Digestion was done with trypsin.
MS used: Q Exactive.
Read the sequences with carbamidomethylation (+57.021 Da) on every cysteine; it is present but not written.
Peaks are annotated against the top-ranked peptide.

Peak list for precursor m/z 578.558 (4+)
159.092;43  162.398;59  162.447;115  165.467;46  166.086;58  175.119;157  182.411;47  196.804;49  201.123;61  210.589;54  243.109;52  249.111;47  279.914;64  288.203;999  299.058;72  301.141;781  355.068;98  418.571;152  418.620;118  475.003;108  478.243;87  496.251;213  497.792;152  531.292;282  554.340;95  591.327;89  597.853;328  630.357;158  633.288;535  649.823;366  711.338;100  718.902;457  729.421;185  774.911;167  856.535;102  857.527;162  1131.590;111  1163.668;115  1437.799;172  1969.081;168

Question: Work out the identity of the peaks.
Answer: 175.119 is y1 +R, 288.203 is y2 +L, 531.292 is y4 +QD, 630.357 is y5 +V, 729.421 is y6 +V, 857.527 is y7 +K, 497.792 is y8++ +H, 554.340 is y9++ +L, 597.853 is y10++ +S, 718.902 is y12++ +NQ, 633.288 is b5, 774.911 is y13-NH3++, 201.123 is int. SL, 243.109 is int. NQ

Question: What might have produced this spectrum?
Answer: M(ox)KDLELENQSLHKVVQDLR
Posterior probability: 99%
Runners-up: none

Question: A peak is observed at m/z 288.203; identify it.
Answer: It is y2 at m/z 288.203: the last 2 residues (LR), charge 1+.

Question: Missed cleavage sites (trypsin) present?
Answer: The number of missed sites is 2: after K2 and K13.

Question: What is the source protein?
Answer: Uncharacterized protein LOC113120571 isoform X1 (LOC113120571, A0A6P6RLE0, Carassius auratus), residues 379 to 397.